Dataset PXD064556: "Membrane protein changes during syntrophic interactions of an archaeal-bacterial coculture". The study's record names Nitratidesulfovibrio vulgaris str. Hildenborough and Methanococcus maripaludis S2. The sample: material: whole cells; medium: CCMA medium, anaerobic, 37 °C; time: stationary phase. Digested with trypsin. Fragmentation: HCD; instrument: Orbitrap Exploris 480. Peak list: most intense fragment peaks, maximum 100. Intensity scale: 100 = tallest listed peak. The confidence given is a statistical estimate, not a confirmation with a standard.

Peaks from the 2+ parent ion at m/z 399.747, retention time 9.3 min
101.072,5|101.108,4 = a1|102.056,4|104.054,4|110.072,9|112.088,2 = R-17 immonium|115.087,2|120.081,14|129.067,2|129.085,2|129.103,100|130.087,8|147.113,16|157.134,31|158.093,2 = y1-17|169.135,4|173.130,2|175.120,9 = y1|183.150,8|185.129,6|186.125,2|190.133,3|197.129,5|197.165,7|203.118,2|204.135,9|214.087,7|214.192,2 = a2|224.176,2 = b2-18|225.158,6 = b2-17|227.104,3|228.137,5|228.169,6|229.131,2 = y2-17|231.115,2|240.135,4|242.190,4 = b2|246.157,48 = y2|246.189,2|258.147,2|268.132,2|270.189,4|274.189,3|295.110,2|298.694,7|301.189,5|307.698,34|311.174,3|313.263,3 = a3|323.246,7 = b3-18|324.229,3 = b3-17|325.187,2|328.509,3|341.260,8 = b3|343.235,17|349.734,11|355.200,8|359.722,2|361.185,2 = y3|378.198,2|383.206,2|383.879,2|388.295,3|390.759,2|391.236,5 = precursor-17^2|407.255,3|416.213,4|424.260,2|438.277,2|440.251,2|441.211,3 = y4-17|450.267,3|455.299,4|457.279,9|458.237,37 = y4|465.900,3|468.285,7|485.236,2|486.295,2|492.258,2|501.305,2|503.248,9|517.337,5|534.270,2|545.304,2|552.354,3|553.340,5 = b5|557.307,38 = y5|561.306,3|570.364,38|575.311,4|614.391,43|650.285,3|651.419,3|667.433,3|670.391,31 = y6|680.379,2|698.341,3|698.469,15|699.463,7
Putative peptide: KLVPDAR [firm]
Modified residues: none
Formula: C35H63N11O10
Calculated monoisotopic mass: 797.4759 Da
Share of listed intensity explained: 28%
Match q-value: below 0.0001
Protein match: Transcription-repair-coupling factor (mfd, Q72AT7)
Observed mass: 797.479 Da
Residues whose order the peaks leave open: none